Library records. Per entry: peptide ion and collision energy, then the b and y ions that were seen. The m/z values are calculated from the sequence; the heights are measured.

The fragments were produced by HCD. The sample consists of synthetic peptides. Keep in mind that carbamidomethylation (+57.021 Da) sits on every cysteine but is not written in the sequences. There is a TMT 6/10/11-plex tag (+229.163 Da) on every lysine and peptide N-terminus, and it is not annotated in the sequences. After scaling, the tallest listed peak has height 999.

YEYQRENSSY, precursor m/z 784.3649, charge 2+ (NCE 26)
182.08 90 [y1]
269.11 170 [y2]
356.15 60 [y3]
393.23 330 [b1]
470.19 50 [y4]
485.25 230 [b5 2+]
522.28 679 [b2]
549.77 320 [b6 2+]
606.80 330 [b7 2+]
650.31 480 [b8 2+]
685.34 330 [b3]
693.83 999 [b9 2+]
813.40 360 [b4]
883.39 130 [y7]
969.50 70 [b5]
1046.45 579 [y8]
1175.50 400 [y9]

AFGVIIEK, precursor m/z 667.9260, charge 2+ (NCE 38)
301.21 999 [b1]
376.28 809 [y1]
448.28 400 [b2]
505.30 989 [b3]
604.37 939 [b4]
618.40 679 [y3]
717.45 719 [b5]
731.49 579 [y4]
830.53 400 [b6]
887.58 350 [y6]
959.58 230 [b7]
1034.64 340 [y7]

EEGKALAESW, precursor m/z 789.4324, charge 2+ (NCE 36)
205.10 100 [y1]
292.13 110 [y2]
359.21 270 [b1]
487.29 519 [b5 2+]
488.26 260 [b2]
543.83 759 [b6 2+]
545.28 70 [b3]
579.35 649 [b7 2+]
643.87 999 [b8 2+]
687.39 410 [b9 2+]
902.53 160 [b4]
973.57 150 [b5]
1033.59 40 [y7]
1086.66 90 [b6]
1090.61 150 [y8]
1157.69 60 [b7]
1219.65 190 [y9]
1286.74 60 [b8]

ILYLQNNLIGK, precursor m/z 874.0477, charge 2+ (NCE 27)
343.25 827 [b1]
376.28 241 [y1]
433.30 999 [y2]
456.34 792 [b2]
546.38 379 [y3]
619.40 586 [b3]
659.47 138 [y4]
702.92 34 [y10 2+]
732.49 517 [b4]
773.51 172 [y5]
860.54 344 [b5]
887.55 448 [y6]
974.59 138 [b6]
1015.61 379 [y7]
1088.63 103 [b7]
1128.69 379 [y8]
1201.71 138 [b8]
1291.76 276 [y9]
1314.80 241 [b9]
1371.82 34 [b10]
1404.84 310 [y10]

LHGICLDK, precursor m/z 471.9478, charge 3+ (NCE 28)
240.66 400 [b2 2+]
269.17 659 [b3 2+]
302.70 10 [y3 2+]
325.71 200 [b4 2+]
343.25 200 [b1]
376.28 579 [y1]
382.71 100 [y4 2+]
405.73 340 [b5 2+]
462.27 10 [b6 2+]
480.31 250 [b2]
491.30 999 [y2]
519.78 40 [b7 2+]
536.29 10 [y7 2+]
537.33 869 [b3]
604.39 619 [y3]
650.42 380 [b4]
764.42 609 [y4]
810.45 50 [b5]
877.50 20 [y5]
934.52 20 [y6]

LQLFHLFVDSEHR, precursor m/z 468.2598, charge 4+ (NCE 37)
156.59 120 [y2 2+]
175.12 360 [y1]
264.63 130 [y4 2+]
312.18 579 [y2]
322.14 40 [y5 2+]
343.25 200 [b1]
371.68 10 [y6 2+]
380.52 20 [y9 3+]
434.77 999 [b5 2+]
441.22 140 [y3]
445.21 20 [y7 2+]
471.31 569 [b2]
491.31 400 [b6 2+]
528.25 360 [y4]
564.84 170 [b7 2+]
570.28 20 [y9 2+]
584.40 480 [b3]
614.38 20 [b8 2+]
643.28 380 [y5]
671.89 50 [b9 2+]
731.47 749 [b4]
742.35 160 [y6]
868.52 110 [b5]
889.42 190 [y7]
1002.50 80 [y8]

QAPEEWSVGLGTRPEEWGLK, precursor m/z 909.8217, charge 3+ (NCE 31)
358.23 787 [b1]
376.28 353 [y1]
429.27 919 [b2]
489.36 50 [y2]
544.30 30 [y7 2+]
546.38 141 [y3]
655.36 151 [b4]
672.88 50 [y9 2+]
701.39 61 [y10 2+]
732.46 293 [y4]
784.40 293 [b5]
786.44 141 [y12 2+]
820.93 303 [b13 2+]
835.97 61 [y13 2+]
861.50 182 [y5]
879.49 111 [y14 2+]
933.98 212 [b15 2+]
970.48 111 [b6]
972.53 353 [y15 2+]
998.50 182 [b16 2+]
1037.05 161 [y16 2+]
1057.52 81 [b7]
1087.60 404 [y7]
1091.54 40 [b17 2+]
1120.05 61 [b18 2+]
1150.10 999 [y18 2+]
1156.58 101 [b8]
1176.59 172 [b19 2+]
1185.62 646 [y19 2+]
1213.61 71 [b9]
1326.69 50 [b10]
1571.87 40 [y12]